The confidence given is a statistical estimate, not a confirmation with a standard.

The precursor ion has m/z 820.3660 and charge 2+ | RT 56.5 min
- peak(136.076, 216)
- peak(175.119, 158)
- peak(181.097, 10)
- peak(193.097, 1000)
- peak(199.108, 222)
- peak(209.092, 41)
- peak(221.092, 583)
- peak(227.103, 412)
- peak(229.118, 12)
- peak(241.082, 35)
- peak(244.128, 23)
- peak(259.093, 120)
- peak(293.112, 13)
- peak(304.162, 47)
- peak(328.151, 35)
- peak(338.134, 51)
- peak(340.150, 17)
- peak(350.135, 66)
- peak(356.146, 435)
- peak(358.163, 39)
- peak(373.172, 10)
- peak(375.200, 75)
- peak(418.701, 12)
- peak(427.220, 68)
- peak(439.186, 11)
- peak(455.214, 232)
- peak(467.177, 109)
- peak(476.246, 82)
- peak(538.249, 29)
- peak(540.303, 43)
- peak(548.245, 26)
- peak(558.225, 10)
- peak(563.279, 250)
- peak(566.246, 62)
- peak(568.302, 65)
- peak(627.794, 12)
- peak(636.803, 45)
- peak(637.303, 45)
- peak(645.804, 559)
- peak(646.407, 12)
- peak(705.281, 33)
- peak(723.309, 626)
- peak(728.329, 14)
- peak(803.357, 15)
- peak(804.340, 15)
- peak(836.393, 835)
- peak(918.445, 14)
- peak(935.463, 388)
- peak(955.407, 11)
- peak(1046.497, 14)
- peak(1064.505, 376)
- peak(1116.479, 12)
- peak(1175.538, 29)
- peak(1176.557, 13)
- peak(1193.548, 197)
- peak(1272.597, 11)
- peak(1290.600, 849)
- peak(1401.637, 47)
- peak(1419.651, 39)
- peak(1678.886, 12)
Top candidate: GYEPEEVLC[+57.0215]STAER
How sure: high
PTMs: carbamidomethylation on C9; Molecular formula: C68H106N18O27S; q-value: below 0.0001; Protein: Putative phosphohistidine phosphatase, SixA (Pden_0881, A1B0E8); Location: 50-63; Protein's organism: Paracoccus denitrificans; Residues whose order the peaks leave open: G1-Y2
Annotated peaks: {"136.076": "imm(Y)", "175.119": "y1", "193.097": "a2", "199.108": "internal EP-CO", "209.092": "internal EP-H2O", "221.092": "b2", "227.103": "internal EP", "229.118": "internal EV", "241.082": "internal EE-H2O", "259.093": "internal EE", "293.112": "internal YE", "304.162": "y2", "338.134": "internal EPE-H2O", "340.150": "internal EEV-H2O", "350.135": "b3", "356.146": "internal EPE", "358.163": "internal EEV", "375.200": "y3", "418.701": "y7++", "455.214": "internal PEEV", "476.246": "y4", "558.225": "b5-H2O", "563.279": "y5", "568.302": "internal PEEVL", "636.803": "y11-H2O++", "637.303": "y11-H2O++ iso1", "645.804": "y11++", "723.309": "y6", "728.329": "internal PEEVLC[+57.0215]", "804.340": "b7", "836.393": "y7", "918.445": "y8-NH3", "935.463": "y8", "1046.497": "y9-H2O", "1064.505": "y9", "1175.538": "y10-H2O", "1193.548": "y10", "1272.597": "y11-H2O", "1290.600": "y11", "1401.637": "y12-H2O", "1419.651": "y12"}

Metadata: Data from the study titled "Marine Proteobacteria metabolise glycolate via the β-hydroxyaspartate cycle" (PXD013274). The origin of the sample is Paracoccus denitrificans PD1222. Sample conditions: strain: PD1222; material: cells; time: mid-exponential phase; extract: SDS lysate, tryptic peptides (SP3). The protease used was trypsin. Data were collected on Q Exactive.